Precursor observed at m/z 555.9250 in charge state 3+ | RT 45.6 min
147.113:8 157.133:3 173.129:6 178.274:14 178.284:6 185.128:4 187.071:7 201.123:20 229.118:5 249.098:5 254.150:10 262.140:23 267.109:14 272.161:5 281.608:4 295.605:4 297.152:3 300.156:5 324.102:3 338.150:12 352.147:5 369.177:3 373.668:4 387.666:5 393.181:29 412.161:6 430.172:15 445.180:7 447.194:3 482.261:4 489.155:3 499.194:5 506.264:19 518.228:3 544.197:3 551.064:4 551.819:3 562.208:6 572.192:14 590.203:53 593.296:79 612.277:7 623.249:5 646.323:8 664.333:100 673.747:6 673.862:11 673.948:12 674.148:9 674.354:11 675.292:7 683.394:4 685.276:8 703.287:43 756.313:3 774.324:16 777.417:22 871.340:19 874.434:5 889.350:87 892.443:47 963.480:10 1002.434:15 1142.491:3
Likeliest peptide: EHYC[+57.0215]LADLASLMDK, 99%
Mass error: -0.4 ppm | Source protein: Small ribosomal subunit protein mS27 (MRPS27, Q92552) | Protein positions: 46-59 | Taxon: Homo sapiens
Peak assignments: 147.113 (y1), 262.140 (y2), 393.181 (y3), 506.264 (y4), 593.296 (y5), 297.152 (y5 2+), 664.333 (y6), 777.417 (y7), 892.443 (y8), 963.480 (y9), 267.109 (b2), 430.172 (b3), 590.203 (b4), 295.605 (b4 2+), 703.287 (b5), 352.147 (b5 2+), 774.324 (b6), 387.666 (b6 2+), 889.350 (b7), 445.180 (b7 2+), 1002.434 (b8), 646.323 (y6-H2O), 874.434 (y8-H2O), 249.098 (b2-H2O), 412.161 (b3-H2O), 572.192 (b4-H2O), 685.276 (b5-H2O), 756.313 (b6-H2O), 871.340 (b7-H2O), 1142.491 (b10-H2O), 562.208 (a4), 675.292 (a5), 157.133 (int LA-CO), 173.129 (int SL-CO), 185.128 (int LA), 187.071 (int AD), 201.123 (int SL), 229.118 (int DL), 254.150 (int LAS-H2O), 272.161 (int LAS), 300.156 (int LAD), 324.102 (int YC[+57.0215]), 447.194 (int SLMD)

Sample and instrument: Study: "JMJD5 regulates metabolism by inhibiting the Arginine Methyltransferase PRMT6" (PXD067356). Species in the dataset: Homo sapiens and Mus musculus. Sample details: genotype: JMJD5 wild type. The protein sample was treated with trypsin for digestion. Note that the data were acquired on Orbitrap Fusion Lumos with HCD fragmentation.